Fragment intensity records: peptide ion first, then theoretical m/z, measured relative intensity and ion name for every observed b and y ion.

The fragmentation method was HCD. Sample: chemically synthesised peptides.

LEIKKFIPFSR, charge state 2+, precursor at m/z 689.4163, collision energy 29
175.119 (20) y_1;
243.134 (66) b_2;
262.151 (2) y_2;
356.218 (21) b_3;
409.219 (2) y_3;
447.763 (13) y_7(2+);
484.313 (5) b_4;
506.272 (56) y_4;
511.811 (33) y_8(2+);
568.353 (65) y_9(2+);
612.408 (17) b_5;
619.356 (31) y_5;
632.874 (17) y_10(2+);
759.476 (13) b_6;
766.425 (97) y_6;
872.560 (20) b_7;
894.520 (100) y_7;
1022.615 (27) y_8

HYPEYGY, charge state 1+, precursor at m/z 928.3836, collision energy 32
182.081 (15) y_1;
239.103 (16) y_2;
301.130 (91) b_2;
402.166 (48) y_3;
527.225 (12) b_4;
628.261 (100) y_5;
690.288 (4) b_5;
791.325 (18) y_6

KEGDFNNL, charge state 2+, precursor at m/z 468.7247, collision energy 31
132.102 (21) y_1;
258.145 (14) b_2;
430.193 (100) b_4;
577.262 (52) b_5;
691.305 (44) b_6;
805.348 (30) b_7